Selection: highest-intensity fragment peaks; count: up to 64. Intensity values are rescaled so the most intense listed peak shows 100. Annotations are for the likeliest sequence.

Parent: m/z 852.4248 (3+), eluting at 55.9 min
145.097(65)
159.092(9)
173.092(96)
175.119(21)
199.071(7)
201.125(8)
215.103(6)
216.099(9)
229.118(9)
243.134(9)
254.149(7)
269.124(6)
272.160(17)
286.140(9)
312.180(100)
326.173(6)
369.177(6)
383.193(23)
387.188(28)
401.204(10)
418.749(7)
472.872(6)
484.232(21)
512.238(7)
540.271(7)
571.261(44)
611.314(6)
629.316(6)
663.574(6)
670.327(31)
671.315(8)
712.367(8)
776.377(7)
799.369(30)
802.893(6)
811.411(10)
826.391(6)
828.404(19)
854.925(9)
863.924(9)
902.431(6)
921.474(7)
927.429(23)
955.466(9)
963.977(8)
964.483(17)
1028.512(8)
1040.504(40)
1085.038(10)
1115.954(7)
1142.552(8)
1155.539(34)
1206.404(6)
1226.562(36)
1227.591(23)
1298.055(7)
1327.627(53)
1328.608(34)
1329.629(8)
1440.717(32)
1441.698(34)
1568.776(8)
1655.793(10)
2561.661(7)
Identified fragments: [(175.119, "y1"), (312.180, "y2"), (484.232, "y4"), (571.261, "y5"), (670.327, "y6"), (799.369, "y7"), (927.429, "y8"), (1040.504, "y9"), (1155.539, "y10"), (1226.562, "y11"), (1327.627, "y12"), (1440.717, "y13"), (1568.776, "y14"), (1655.793, "y15"), (828.404, "y15 2+"), (863.924, "y16 2+"), (963.977, "y18 2+"), (1028.512, "y19 2+"), (1085.038, "y20 2+"), (1142.552, "y21 2+"), (1227.591, "y23 2+"), (173.092, "b2"), (272.160, "b3"), (387.188, "b4"), (629.316, "b6"), (512.238, "y9-NH3 2+"), (776.377, "y14-NH3 2+"), (854.925, "y16-H2O 2+"), (955.466, "y18-NH3 2+"), (254.149, "b3-H2O"), (369.177, "b4-H2O"), (611.314, "b6-H2O"), (811.411, "b8-H2O"), (145.097, "a2"), (201.125, "internal SL"), (215.103, "internal VD"), (216.099, "internal SQ"), (229.118, "internal DL"), (243.134, "internal LE"), (286.140, "internal AVD"), (401.204, "internal ESLA"), (964.483, "y18 2+ 13C")]
ID: TAVDLESLASQLTADLQEVSGDHR
Match confidence: 99%
Molecular formula: C106H175N31O42
Monoisotopic mass: 2554.2511 Da
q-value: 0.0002
Protein: Retinol-binding protein 3 (RBP3, P10745)
Position in protein: 675-698
Species: Homo sapiens
Precursor neutral mass: 2554.253 Da
Order taken from the database: S7-L8, G21-D22

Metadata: Material from Homo sapiens was analysed. Experimental condition: material: lens fiber cells; extract: urea-insoluble fraction. The digestion used trypsin. These are HCD spectra acquired on Q Exactive.